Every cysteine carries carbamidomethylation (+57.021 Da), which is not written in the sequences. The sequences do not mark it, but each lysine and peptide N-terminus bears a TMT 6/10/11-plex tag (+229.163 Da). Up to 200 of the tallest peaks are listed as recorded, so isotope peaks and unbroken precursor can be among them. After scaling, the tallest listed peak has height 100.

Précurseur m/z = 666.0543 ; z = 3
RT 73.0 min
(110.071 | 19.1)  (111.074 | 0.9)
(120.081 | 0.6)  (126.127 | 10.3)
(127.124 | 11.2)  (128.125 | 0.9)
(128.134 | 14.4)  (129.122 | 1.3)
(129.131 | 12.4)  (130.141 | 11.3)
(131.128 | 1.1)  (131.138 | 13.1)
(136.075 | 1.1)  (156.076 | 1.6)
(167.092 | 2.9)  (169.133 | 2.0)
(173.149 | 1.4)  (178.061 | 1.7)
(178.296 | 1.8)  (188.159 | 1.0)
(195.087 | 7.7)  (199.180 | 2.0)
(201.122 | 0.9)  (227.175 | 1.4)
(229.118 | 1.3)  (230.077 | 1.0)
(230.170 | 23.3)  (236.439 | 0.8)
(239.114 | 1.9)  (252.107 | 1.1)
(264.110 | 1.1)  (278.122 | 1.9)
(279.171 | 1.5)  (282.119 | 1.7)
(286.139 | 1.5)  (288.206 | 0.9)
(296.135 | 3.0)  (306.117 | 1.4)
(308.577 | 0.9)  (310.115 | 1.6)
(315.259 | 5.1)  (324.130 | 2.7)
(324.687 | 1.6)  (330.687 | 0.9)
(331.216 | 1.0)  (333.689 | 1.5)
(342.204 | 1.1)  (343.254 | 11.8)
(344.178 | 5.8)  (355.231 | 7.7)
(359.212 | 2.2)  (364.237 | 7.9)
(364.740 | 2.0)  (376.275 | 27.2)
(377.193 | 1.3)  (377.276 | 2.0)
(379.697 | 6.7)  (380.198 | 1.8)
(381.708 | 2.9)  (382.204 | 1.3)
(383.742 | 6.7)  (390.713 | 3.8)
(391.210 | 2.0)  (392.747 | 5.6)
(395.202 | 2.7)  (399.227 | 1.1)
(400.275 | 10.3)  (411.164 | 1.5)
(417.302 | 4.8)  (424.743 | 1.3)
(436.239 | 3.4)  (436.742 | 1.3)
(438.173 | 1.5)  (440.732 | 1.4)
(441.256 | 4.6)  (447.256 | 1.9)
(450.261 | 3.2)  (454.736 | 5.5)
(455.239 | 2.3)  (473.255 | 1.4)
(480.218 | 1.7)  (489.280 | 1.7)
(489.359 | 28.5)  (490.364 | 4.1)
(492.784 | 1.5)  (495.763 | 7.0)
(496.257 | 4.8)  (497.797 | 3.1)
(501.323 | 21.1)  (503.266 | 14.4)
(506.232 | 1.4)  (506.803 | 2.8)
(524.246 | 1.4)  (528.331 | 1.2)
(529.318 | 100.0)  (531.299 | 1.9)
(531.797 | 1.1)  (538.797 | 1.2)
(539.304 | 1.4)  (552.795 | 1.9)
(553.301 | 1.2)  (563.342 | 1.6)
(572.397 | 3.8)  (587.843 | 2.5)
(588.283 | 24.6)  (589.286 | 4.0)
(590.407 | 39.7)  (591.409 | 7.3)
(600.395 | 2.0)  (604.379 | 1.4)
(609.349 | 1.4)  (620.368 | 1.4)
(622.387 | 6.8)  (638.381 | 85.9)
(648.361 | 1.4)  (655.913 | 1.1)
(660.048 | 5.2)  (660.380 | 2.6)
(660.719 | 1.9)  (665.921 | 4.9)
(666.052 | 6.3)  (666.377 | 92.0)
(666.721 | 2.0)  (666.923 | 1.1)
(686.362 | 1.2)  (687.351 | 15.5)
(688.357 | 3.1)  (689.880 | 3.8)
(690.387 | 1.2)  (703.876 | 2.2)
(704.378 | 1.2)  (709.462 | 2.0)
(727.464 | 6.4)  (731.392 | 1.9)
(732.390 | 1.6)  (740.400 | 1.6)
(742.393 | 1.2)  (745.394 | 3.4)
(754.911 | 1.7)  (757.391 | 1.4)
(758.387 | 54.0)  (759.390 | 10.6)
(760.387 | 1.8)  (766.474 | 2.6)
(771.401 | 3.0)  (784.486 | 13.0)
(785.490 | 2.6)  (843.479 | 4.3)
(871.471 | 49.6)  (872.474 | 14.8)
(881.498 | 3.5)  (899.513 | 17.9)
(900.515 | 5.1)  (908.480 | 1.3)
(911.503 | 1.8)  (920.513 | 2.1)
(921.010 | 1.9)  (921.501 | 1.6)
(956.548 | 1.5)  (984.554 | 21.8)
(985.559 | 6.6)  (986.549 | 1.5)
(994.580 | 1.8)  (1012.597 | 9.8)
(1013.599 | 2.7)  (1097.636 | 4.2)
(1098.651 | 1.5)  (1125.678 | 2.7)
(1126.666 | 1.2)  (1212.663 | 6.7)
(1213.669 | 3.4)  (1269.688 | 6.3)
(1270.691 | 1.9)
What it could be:
1. ENDVALIIDGHTLK | 99%
Mods: only the fixed ones
Formula: C83[13C]8H152N20[15N]2O27
Precursor error: +0.2 ppm
Matched intensity: 55%
Backbone bonds with an ion: 13 of 13
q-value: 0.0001
Precursor neutral mass: 1995.141 Da
Matched peaks: 110.071 = imm(H), 111.074 = imm(H) iso1, 126.127 = reporter, 127.124 = reporter, 128.125 = reporter, 128.134 = reporter, 129.131 = reporter, 130.141 = reporter, 131.138 = reporter, 167.092 = internal GH-CO, 195.087 = internal GH, 199.180 = internal LI-CO, 201.122 = internal ID-CO, 227.175 = internal LI, 229.118 = internal ID, 230.077 = internal ND, 230.170 = cleaved tag, 239.114 = internal HT, 278.122 = internal GHT-H2O, 286.139 = internal DVA, 296.135 = internal GHT, 310.115 = internal DGH, 331.216 = a1+, 342.204 = internal IID, 355.231 = y4-H2O++, 359.212 = b1+, 364.237 = y4++, 364.740 = y4++ iso1, 376.275 = y1+, 377.276 = y1+ iso1, 383.742 = y5-H2O++, 392.747 = y5++, 411.164 = internal DGHT, 441.256 = y6-H2O++, 450.261 = y6++, 473.255 = b2+, 489.359 = y2+, 490.364 = y2+ iso1, 497.797 = y7-H2O++, 506.803 = y7++, 563.342 = y8++, 572.397 = y3-H2O+, 588.283 = b3+, 589.286 = b3+ iso1, 590.407 = y3+, 591.409 = y3+ iso1, 660.048 = parent-H2O+++, 660.380 = parent-H2O+++ iso1, 660.719 = parent-H2O+++ iso2, 666.052 = parent+++, 687.351 = b4+, 688.357 = b4+ iso1, 703.876 = b11++, 704.378 = b11++ iso1, 709.462 = y4-H2O+, 727.464 = y4+, 745.394 = b12-H2O++, 758.387 = b5+, 759.390 = b5+ iso1, 760.387 = b5+ iso2, 766.474 = y5-H2O+, 784.486 = y5+, 785.490 = y5+ iso1, 843.479 = a6+, 871.471 = b6+, 872.474 = b6+ iso1, 881.498 = y6-H2O+, 899.513 = y6+, 900.515 = y6+ iso1, 984.554 = b7+, 985.559 = b7+ iso1, 994.580 = y7-H2O+, 1012.597 = y7+, 1013.599 = y7+ iso1, 1097.636 = b8+, 1125.678 = y8+, 1212.663 = b9+, 1213.669 = b9+ iso1, 1269.688 = b10+, 1270.691 = b10+ iso1

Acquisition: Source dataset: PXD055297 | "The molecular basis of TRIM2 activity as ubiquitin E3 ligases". Species in the dataset: Homo sapiens and Mus musculus. The sample: method: TMT isobaric labelling, high pH reversed-phase fractionation, nanoLC-MS/MS DDA; fraction: fraction 11. Proteolytic enzyme: trypsin. Fragmented by HCD.